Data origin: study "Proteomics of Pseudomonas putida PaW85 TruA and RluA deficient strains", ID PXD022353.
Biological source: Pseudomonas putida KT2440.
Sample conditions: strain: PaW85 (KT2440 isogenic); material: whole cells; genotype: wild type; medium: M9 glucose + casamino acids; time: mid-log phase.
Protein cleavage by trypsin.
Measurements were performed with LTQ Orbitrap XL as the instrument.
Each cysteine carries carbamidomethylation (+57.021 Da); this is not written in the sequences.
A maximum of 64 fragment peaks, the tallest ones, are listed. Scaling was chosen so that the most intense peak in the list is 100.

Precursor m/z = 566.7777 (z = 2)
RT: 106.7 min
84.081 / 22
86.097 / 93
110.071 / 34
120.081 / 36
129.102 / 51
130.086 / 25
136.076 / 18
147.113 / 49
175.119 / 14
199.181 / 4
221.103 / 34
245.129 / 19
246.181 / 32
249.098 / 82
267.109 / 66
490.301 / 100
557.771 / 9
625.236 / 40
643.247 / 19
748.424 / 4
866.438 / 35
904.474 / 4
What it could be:
1. EHFNDPFVK (fairly confident)
Mods: none
Chemical formula: C53H73N13O15
Mass error: +5.2 ppm
Cleavages seen: 4 of 8
Species: Pseudomonas putida
Neutral mass: 1131.541 Da
Order not fixed by the main ion series: E1-H2, F3-D5, P6-F7
Ions assigned: 490.301 = y4; 249.098 = b2-H2O; 267.109 = b2; 129.102 = y1-H2O; 147.113 = y1; 625.236 = b5-H2O; 120.081 = immonium F; 866.438 = y7; 110.071 = immonium H; 246.181 = y2; 130.086 = y1-NH3; 84.081 = immonium K-NH3; 643.247 = b5; 245.129 = internal-PF; 557.771 = precursor-H2O++